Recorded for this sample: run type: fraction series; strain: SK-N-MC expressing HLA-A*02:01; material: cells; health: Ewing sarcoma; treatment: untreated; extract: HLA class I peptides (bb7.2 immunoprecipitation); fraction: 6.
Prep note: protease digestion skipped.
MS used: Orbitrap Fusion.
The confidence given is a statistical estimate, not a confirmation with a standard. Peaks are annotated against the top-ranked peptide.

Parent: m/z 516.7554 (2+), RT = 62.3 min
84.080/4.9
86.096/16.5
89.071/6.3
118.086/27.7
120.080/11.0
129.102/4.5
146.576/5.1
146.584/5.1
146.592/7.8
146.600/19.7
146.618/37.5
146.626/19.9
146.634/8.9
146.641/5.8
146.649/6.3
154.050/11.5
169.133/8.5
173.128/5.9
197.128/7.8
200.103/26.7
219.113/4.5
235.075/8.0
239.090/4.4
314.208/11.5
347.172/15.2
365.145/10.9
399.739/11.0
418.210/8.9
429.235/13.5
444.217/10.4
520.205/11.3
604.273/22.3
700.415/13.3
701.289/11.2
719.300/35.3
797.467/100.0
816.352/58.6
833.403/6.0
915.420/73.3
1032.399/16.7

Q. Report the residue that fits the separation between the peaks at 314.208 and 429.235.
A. The separation is 115.027, consistent with aspartate (D) at residue mass 115.027.

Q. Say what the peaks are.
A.
- y1, 118.086
- imm(F), 120.080
- int PV-CO, 169.133
- int PV, 197.128
- b2, 200.103
- int FA, 219.113
- y3, 314.208
- b3, 347.172
- b4, 418.210
- y4, 429.235
- b6, 604.273
- b7-H2O, 701.289
- b7, 719.300
- b8, 816.352
- y8, 833.403
- b9, 915.420

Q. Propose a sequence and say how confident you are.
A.
* AQFAGEDPVV (99%)

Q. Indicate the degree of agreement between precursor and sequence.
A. +3.7 ppm, based on a calculated m/z of 516.7535.